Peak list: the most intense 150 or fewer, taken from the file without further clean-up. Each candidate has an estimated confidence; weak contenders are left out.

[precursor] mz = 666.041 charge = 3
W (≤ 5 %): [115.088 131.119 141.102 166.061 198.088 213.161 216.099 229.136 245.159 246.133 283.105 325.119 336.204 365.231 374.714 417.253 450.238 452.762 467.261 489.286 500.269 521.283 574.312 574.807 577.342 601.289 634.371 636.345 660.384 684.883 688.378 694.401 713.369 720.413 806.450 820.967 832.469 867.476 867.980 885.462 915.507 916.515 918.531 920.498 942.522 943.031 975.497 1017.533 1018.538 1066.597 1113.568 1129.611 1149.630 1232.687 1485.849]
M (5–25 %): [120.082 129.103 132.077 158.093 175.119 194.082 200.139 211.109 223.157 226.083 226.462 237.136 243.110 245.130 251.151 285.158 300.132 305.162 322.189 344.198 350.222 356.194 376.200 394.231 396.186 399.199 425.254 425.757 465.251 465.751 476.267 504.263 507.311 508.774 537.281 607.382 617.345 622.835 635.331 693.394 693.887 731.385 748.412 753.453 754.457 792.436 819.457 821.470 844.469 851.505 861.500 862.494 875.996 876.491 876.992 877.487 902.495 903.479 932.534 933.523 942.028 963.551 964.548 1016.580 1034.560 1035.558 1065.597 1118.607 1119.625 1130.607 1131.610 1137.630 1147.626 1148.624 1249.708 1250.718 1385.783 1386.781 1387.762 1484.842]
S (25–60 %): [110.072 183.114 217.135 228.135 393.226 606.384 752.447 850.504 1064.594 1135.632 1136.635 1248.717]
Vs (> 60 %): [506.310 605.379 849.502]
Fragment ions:
175.119,y1
322.189,y2
393.226,y3
506.310,y4
605.379,y5
752.447,y6
849.502,y7
425.254,y7++
963.551,y8
1064.594,y9
1135.632,y10
1248.717,y11
1385.783,y12
693.394,y12++
1484.842,y13
820.967,y15++
942.028,y17++
228.135,b2
356.194,b3
748.412,b7
374.714,b7++
861.500,b8
932.534,b9
1147.626,b11
574.312,b11++
158.093,y1-NH3
305.162,y2-NH3
376.200,y3-NH3
489.286,y4-NH3
832.469,y7-NH3
1118.607,y10-NH3
684.883,y12-NH3++
875.996,y16-H2O++
876.491,y16-NH3++
211.109,b2-NH3
396.186,b4-NH3
731.385,b7-NH3
844.469,b8-NH3
915.507,b9-NH3
1129.611,b11-H2O
1130.607,b11-NH3
902.495,b17-H2O++
200.139,a2
720.413,a7
1119.625,a11
198.088,internal TN-H2O
213.161,internal VL
216.099,internal TN
217.135,internal PF-CO
223.157,internal HL-CO
237.136,internal VH
243.110,internal NQ
245.130,internal PF
251.151,internal HL
285.158,internal QGV
300.132,internal NQG
336.204,internal VVH
344.198,internal PFV
350.222,internal VHL
399.199,internal NQGV
110.072,immonium H
120.082,immonium F
229.136,b2 isotope
246.133,internal PF isotope
394.231,y3 isotope
425.757,y7++ isotope
507.311,y4 isotope
606.384,y5 isotope
607.382,y5 2nd isotope
753.453,y6 isotope
754.457,y6 2nd isotope
821.470,y15++ isotope
850.504,y7 isotope
851.505,y7 2nd isotope
876.992,y16-NH3++ isotope
877.487,y16-NH3++ 2nd isotope
916.515,b9-NH3 isotope
942.522,y17++ isotope
943.031,y17++ 2nd isotope
964.548,y8 isotope
1065.597,y9 isotope
1066.597,y9 2nd isotope
1131.610,b11-NH3 isotope
1136.635,y10 isotope
1137.630,y10 2nd isotope
1148.624,b11 isotope
1149.630,b11 2nd isotope
1386.781,y12 isotope
1485.849,y13 isotope
Matches:
- LNQGVVHLATNPFVLAFR (prob. 99%)
PTMs: none
Intensity explained: 79%
Bonds covered: 16 of 17
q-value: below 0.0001
Neutral mass: 1995.101 Da
Residues the ladder does not order: G4-V5

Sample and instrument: For digestion, trypsin was used. Precursors were fragmented using HCD.